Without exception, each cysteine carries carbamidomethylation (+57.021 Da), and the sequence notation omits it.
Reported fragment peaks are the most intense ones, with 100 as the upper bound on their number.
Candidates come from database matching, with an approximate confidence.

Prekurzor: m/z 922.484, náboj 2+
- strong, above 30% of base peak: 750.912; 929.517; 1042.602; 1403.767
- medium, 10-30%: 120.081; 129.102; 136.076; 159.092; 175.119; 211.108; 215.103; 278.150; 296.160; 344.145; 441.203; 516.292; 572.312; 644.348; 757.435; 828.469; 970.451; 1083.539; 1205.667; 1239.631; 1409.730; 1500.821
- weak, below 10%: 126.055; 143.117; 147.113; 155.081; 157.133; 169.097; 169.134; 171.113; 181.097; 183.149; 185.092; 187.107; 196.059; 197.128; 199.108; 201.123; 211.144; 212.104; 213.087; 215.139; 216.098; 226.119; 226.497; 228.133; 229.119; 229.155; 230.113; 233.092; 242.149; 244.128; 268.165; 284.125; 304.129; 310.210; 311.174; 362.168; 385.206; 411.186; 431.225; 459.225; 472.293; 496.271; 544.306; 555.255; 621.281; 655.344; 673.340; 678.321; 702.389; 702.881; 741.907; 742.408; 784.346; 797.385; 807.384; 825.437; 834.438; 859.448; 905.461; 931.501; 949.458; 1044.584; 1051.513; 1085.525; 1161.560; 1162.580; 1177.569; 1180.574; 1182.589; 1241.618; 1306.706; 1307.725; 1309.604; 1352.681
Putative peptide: (ac)-SVDPPTYLTALQNNIR
Estimated probability: 99%
Next best: n/a
Share of listed intensity explained: 61%; Backbone bonds with an ion: 12 of 15; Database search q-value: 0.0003; Stretches of unproven order: S1-V2, N13-I15
Ion assignments:
175.119 y1
516.292 y4
644.348 y5
757.435 y6
828.469 y7
929.517 y8
1042.602 y9
1205.667 y10
1306.706 y11
1403.767 y12
702.389 y12²⁺
1500.821 y13
750.912 y13²⁺
229.119 b2
344.145 b3
441.203 b4
741.907 y13-H2O²⁺
742.408 y13-NH3²⁺
211.108 b2-H2O
784.346 b7-H2O
201.123 a2
171.113 internal PT-CO
181.097 internal PT-H2O
185.092 internal DP-CO
187.107 internal VD-CO
197.128 internal LT-H2O
199.108 internal PT
213.087 internal DP
215.103 internal VD
215.139 internal LT
228.133 internal NI
242.149 internal LQ
278.150 internal PPT-H2O
296.160 internal PPT
411.186 internal DPPT
459.225 internal PPTY
572.312 internal PPTYL
136.076 Imm-Y

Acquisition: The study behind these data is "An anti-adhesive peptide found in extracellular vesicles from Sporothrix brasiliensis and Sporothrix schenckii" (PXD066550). Taxonomy: Sporothrix sp. Extracellular vesicles were isolated from two sporotrichosis agents, Sporothrix brasiliensis and Sporothrix schenckii, grown on solid medium, and their protein cargo was characterised by label-free proteomics to find shared and species-specific components. Three biological replicates per species were run, mostly in technical duplicate. Protease used: trypsin. Note that the data were acquired on Orbitrap Exploris 480 with HCD fragmentation.